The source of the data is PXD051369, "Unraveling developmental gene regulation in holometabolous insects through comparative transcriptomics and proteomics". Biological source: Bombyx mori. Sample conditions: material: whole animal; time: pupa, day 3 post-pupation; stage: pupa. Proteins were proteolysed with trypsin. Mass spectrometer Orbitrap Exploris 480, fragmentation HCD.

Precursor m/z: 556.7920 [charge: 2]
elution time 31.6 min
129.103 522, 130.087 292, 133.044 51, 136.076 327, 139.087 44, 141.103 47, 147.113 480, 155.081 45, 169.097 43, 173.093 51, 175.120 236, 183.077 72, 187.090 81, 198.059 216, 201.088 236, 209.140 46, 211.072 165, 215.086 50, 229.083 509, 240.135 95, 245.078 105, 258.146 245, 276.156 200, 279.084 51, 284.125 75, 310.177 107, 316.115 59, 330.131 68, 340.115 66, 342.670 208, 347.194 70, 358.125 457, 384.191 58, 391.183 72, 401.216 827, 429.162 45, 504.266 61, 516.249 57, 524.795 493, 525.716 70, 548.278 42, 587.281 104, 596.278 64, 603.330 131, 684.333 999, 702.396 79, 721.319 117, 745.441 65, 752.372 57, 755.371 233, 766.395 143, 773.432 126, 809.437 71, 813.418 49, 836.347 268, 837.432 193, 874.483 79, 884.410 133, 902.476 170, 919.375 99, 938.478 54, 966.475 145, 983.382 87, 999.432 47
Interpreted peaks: y1-H2O at 129.103; y1-NH3 at 130.087; imm. Y at 136.076; y1 at 147.113; y2-H2O at 258.146; y2 at 276.156; y3 at 347.194; b4 at 504.266; prec-CH4SO++ at 524.795; prec-NH3++ at 548.278; b5 at 603.330; b6-CH4SO at 702.396; b6 at 766.395; b7-CH4SO at 773.432; a7 at 809.437; b7 at 837.432; b8-CH4SO at 902.476; a8 at 938.478; b8 at 966.475
Proposed peptide: RLM(+15.99)SVYAEK [0.99]
Modified residues: oxidation on M3
Precursor error: -0.1 ppm
Bonds covered: 5 of 8
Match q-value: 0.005
Measured neutral mass: 1111.569 Da
Stretches of unproven order: R1-S4
Apparently also in the isolation window: MM(+15.99)DGC(+57.02)LDEK (2+), giving b2 at 279.084; y3 at 391.183; y6 at 721.319; y7 at 836.347; y8 at 983.382